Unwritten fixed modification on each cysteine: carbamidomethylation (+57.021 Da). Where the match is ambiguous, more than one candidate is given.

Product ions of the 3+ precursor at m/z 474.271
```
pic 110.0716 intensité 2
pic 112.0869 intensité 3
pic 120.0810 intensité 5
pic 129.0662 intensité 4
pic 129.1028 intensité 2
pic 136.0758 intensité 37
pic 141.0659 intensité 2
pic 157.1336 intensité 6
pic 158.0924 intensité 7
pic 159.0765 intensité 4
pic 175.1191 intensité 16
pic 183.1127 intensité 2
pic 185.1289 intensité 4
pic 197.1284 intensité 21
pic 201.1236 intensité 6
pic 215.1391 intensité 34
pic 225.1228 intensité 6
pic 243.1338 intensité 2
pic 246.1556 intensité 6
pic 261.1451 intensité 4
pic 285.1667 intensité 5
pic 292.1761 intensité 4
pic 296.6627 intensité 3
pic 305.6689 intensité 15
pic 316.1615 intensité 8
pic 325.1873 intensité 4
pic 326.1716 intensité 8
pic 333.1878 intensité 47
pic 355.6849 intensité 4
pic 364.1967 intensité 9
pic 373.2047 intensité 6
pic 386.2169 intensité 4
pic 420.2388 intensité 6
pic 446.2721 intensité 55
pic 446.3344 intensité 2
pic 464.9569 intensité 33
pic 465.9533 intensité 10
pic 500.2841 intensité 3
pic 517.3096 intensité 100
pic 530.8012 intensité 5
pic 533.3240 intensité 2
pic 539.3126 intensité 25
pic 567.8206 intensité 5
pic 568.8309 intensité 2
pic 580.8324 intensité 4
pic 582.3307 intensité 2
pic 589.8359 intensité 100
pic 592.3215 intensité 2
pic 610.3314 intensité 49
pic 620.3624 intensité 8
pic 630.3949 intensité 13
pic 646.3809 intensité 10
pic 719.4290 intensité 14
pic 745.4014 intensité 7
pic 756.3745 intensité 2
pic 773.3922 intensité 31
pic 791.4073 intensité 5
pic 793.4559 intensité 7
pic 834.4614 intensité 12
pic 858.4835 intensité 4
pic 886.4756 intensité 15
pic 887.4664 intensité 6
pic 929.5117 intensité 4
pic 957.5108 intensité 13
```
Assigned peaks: 517.3096 [y5], 589.8359 [y10^2+], 446.2721 [y4], 610.3314 [b5-18], 333.1878 [y3], 136.0758 [Y immonium], 215.1391 [a2], 773.3922 [b6-18], 539.3126 [y9^2+], 175.1191 [y1], 886.4756 [b7-18], 305.6689 [b5-18^2+], 957.5108 [b8-18], 630.3949 [y6], 646.3809 [y11^2+], 316.1615 [y3-17], 326.1716 [b3-18], 158.0924 [y1-17], 793.4559 [y7], 201.1236 [internal LS], 887.4664 [b7-17], 157.1336 [internal LA-28], 225.1228 [b2-18], 246.1556 [y2], 285.1667 [internal QR], 791.4073 [b6], 530.8012 [y9-17^2+], 159.0765 [internal SA], 386.2169 [internal TQR], 580.8324 [y10-18^2+], 185.1289 [internal LA], 500.2841 [y5-17], 112.0869 [R-17 immonium], 183.1127 [internal LS-18], 243.1338 [b2], 141.0659 [internal SA-18]
Ranked matches: {"ELTQRYLALSAR": "very strong, 99%"}
Mods: none; Explained intensity: 78%; Bonds covered: 10 of 11; From protein: Speriolin-like protein (SPATC1L, Q9H0A9); Residues: 249-260; Precursor neutral mass: 1419.791 Da; Order not shown by the fragments: Q4-R5

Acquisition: Source species: Homo sapiens. Digestion: trypsin. Tandem mass spectra were obtained by HCD.